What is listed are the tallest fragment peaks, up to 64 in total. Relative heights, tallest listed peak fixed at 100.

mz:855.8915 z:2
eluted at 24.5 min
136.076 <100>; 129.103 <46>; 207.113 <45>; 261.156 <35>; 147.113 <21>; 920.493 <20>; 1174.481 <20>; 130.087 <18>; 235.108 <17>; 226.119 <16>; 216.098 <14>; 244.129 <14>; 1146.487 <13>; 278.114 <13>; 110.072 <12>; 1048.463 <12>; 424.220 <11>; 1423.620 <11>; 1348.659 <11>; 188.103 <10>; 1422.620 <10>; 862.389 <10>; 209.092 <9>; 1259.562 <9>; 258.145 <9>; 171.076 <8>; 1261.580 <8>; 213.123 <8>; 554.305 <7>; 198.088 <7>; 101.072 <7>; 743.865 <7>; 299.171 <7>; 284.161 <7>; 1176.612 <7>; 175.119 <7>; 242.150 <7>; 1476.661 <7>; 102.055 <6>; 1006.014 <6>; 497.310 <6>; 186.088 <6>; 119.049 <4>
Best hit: AYNTNVWSSEIYNK + a sodium ion in place of a proton (+21.982 Da) (site open)
Probability: 0.90
Peaks accounted for:
- y1-H2O, 129.10
- y1-NH3, 130.09
- Imm-Y, 136.08
- y1, 147.11
- int. NT-CO, 188.10
- int. NT-H2O, 198.09
- a2, 207.11
- int. NT, 216.10
- b2, 235.11
- y2-NH3, 244.13
- y2, 261.16
- int. YN, 278.11
- y3, 424.22
- y7, 862.39
- y8, 1048.46
- a10, 1146.49
- b10, 1174.48
- y10, 1261.58
- y12, 1476.66

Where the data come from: The proteins had been digested by trypsin. The spectra were recorded on Q Exactive.